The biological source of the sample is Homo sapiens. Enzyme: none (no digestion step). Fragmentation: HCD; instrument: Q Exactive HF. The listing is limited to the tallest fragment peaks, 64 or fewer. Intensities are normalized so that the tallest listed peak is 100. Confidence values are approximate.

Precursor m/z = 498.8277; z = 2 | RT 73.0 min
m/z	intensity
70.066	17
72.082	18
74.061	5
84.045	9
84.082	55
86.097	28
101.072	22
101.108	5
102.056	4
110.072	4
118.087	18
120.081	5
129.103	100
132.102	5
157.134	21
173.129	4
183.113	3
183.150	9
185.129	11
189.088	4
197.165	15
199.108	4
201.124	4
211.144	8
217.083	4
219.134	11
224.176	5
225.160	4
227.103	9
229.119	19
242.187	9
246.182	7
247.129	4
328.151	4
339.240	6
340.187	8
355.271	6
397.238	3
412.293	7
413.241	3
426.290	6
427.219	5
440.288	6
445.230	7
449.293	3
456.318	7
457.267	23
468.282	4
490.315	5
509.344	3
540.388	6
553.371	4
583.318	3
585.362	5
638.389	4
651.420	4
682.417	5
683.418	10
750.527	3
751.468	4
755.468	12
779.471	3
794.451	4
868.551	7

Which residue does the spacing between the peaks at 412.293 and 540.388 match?
The separation is 128.095, consistent with lysine (K) at residue mass 128.095.

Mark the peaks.
118.087 y1, 247.129 y2, 457.267 y4, 585.362 y5, 755.468 y7, 868.551 y8, 242.187 b2, 412.293 b4, 540.388 b5, 750.527 b7, 440.288 b8++, 229.119 y2-H2O, 224.176 b2-H2O, 225.160 b2-NH3, 101.108 a1, 490.315 parent-NH3++, 339.240 internal-LKP, 340.187 internal-PLE, 468.282 internal-KPLE, 70.066 imm. P, 72.082 imm. V, 84.045 imm. E-H2O, 84.082 imm. K-NH3, 86.097 imm. L/I, 102.056 imm. E

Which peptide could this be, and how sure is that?
KLGLKPLEV - secure, 99%

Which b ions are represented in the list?
b2, b4, b5, b7 and b8.

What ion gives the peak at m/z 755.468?
m/z 755.468 represents y7, namely the last 7 residues (GLKPLEV), charge 1+.

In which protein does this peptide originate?
U4/U6.U5 tri-snRNP-associated protein 1 (SART1, O43290), residues 129 to 137.